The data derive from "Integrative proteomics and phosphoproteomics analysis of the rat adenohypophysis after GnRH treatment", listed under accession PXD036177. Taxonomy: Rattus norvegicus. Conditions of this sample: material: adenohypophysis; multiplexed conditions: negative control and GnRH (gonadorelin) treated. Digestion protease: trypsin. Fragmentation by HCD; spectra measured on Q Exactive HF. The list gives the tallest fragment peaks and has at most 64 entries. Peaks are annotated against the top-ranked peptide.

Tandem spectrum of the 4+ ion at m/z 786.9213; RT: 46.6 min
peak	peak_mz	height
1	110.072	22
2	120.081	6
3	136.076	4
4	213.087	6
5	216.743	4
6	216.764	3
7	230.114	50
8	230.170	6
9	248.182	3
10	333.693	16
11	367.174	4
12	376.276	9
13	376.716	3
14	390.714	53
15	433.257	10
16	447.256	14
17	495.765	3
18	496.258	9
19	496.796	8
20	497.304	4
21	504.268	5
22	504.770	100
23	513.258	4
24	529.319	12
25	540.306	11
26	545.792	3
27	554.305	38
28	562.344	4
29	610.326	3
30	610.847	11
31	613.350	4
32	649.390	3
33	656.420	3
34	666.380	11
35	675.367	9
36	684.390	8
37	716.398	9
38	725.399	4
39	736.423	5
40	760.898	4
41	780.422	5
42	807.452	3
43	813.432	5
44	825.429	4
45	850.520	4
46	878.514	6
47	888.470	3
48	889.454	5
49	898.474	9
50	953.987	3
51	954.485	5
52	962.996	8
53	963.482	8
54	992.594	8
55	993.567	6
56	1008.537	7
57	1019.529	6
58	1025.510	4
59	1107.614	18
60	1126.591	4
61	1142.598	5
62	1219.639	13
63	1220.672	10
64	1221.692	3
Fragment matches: 376.276 [y1 +K(tmt)]; 992.594 [y6]; 496.796 [y6^2]; 1107.614 [y7 +D]; 554.305 [y7^2]; 898.474 [y13^2]; 649.390 [b5]; 1221.692 [b10]; 675.367 [b11^2 +Q]; 889.454 [b15^2]; 1019.529 [b17^2 +IM(ox)]; 545.792 [y7-17^2]; 953.987 [y14-17^2]; 110.072 [imm H]; 120.081 [imm F]; 230.170 [whole tag]; 954.485 [y14-17^2 M+1]
Putative peptide: LIHERESSIRQLEADIM(ox)DINEIFK(tmt) - outside chance
Precursor neutral mass: 3143.656 Da